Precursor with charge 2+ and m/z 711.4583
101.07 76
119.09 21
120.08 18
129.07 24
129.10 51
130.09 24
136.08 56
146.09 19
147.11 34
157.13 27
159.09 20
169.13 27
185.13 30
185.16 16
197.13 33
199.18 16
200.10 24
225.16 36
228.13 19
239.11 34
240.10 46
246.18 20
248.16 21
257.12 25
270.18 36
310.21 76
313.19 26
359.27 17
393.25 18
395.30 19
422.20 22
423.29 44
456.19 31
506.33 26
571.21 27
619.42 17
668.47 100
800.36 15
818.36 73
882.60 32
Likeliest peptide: IAQQVTIPVLIVK
How sure: 99%
Alternatives: none
Modifications: none | Error: +0.2 ppm | Intensity explained: 43% | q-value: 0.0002 | From protein: Universal stress family protein (BG04_905, A0A0B6AGL6) | Residues: 120-132 | Species: Priestia megaterium
What each peak is: 147.11 (y1), 246.18 (y2), 359.27 (y3), 668.47 (y6), 882.60 (y8), 185.13 (b2), 313.19 (b3), 129.10 (y1-H2O), 130.09 (y1-NH3), 157.13 (a2), 310.21 (int(IPV)), 423.29 (int(IPVL)), 101.07 (Imm-Q)

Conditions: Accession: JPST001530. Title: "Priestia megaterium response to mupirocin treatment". Material from Priestia megaterium NBRC 15308 = ATCC 14581 was analysed. Experimental condition: strain: NBRC 15308 (ATCC 14581). Peptides were produced with trypsin as the protease. Mass spectrometer used: Q Exactive.